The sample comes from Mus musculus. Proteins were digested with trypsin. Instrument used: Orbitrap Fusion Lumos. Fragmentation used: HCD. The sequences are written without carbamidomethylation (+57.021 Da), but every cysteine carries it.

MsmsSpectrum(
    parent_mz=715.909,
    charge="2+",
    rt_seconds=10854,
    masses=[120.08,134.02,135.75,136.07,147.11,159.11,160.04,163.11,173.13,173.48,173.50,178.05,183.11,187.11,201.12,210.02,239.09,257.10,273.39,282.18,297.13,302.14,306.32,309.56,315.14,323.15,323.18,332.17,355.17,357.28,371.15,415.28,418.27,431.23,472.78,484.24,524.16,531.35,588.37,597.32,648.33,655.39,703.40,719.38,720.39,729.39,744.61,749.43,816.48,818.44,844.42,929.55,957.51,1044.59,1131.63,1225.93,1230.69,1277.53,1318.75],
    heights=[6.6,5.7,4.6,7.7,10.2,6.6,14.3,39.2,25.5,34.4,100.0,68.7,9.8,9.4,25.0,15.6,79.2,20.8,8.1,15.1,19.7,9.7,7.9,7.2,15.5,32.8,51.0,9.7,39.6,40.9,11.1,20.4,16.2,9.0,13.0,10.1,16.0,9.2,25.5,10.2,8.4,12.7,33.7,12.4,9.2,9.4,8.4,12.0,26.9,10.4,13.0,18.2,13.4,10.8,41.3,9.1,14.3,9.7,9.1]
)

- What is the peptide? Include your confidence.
  ISVSDLIN[+0.9840]GIASLK (prob. 0.99)

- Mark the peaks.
  1131.63: y11, 703.40: y7, 816.48: y8, 588.37: y6, 173.13: a2, 201.12: b2, 929.55: y9, 418.27: y4, 282.18: b3-H2O, 1230.69: y12, 1044.59: y10, 147.11: y1, 597.32: b6-H2O, 484.24: b5-H2O, 183.11: b2-H2O, 302.14: internal VSD, 531.35: y5

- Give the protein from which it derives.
  Leukocyte surface antigen CD47 (Cd47, Q61735), residues 86 to 99.

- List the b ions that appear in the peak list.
  b2.